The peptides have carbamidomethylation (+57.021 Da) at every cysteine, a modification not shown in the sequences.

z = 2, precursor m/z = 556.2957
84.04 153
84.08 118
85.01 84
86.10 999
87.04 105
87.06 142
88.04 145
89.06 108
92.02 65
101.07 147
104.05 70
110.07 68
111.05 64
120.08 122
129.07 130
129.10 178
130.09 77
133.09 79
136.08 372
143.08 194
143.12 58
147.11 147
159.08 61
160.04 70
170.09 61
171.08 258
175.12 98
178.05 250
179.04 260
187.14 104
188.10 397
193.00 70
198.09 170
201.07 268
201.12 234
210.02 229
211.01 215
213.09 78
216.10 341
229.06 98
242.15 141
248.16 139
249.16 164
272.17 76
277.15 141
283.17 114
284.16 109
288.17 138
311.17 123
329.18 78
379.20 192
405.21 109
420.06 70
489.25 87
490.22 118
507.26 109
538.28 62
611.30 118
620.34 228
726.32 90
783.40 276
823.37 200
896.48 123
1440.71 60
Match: NTLYLQMTK, 0.99
Modified residues: none | Error: +2.3 ppm | Explained intensity: 52% | Backbone bonds with an ion: 7 of 8 | Precursor neutral mass: 1110.577 Da
Ion assignments: y1 = 147.11, y2 = 248.16, y3 = 379.20, y4 = 507.26, y5 = 620.34, y6 = 783.40, y7 = 896.48, b2 = 216.10, b3 = 329.18, y1-H2O = 129.10, y1-NH3 = 130.09, y4-H2O = 489.25, b2-H2O = 198.09, b3-H2O = 311.17, a1 = 87.06, a2 = 188.10, int. LQ = 242.15, int. LY-CO = 249.16, int. LY = 277.15, int. YLQ = 405.21, immonium Q-NH3 = 84.04, immonium K-NH3 = 84.08, immonium L/I = 86.10, immonium Q = 101.07, immonium M = 104.05, immonium Y = 136.08

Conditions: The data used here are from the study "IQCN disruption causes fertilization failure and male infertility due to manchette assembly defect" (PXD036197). Origin (species): Mus musculus. The study examines how loss of the IQ-motif protein IQCN causes sperm head defects and fertilization failure. Calmodulin was immunoprecipitated from testes of wild-type and Iqcn knockout mice (two per group) and co-precipitated proteins were quantified label-free by LC-MS to find calmodulin-binding proteins altered by IQCN loss. The sample: strain: C57BL/6J; material: testis; time: 8 weeks of age; extract: calmodulin immunoprecipitation eluate. Protein digestion was performed with trypsin. Data acquired on Q Exactive HF. These are deconvoluted peaks, so an ion of higher charge, the precursor included, can appear at its 1+ m/z.